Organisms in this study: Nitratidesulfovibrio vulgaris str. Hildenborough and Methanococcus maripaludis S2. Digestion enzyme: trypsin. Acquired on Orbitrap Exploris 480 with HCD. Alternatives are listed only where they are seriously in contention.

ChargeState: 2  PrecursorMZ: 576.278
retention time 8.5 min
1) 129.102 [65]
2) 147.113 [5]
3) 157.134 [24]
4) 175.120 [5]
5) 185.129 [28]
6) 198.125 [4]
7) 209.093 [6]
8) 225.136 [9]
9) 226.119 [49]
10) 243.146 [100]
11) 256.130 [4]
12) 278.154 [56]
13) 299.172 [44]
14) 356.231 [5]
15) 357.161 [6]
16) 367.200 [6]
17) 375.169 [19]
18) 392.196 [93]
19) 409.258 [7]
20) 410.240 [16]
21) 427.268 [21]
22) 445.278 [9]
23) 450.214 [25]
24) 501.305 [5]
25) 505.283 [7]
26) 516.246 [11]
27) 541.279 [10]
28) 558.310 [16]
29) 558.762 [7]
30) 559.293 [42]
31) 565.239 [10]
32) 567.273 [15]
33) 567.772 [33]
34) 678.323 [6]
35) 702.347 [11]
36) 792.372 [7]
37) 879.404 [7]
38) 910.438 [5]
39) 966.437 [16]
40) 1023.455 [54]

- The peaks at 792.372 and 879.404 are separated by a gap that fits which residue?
  The gap equals 87.032 and corresponds to serine (S), which has a residue mass of 87.032.

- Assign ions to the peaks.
  1023.46: y10
567.77: precursor-NH3²⁺
450.21: y4
966.44: y9
567.27: precursor-H2O²⁺
702.35: b7
565.24: y5
879.40: y8
792.37: y7
678.32: y6
175.12: y1
256.13: b3-NH3

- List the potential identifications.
  KGSSNLDMGSR
Assignment confidence: very strong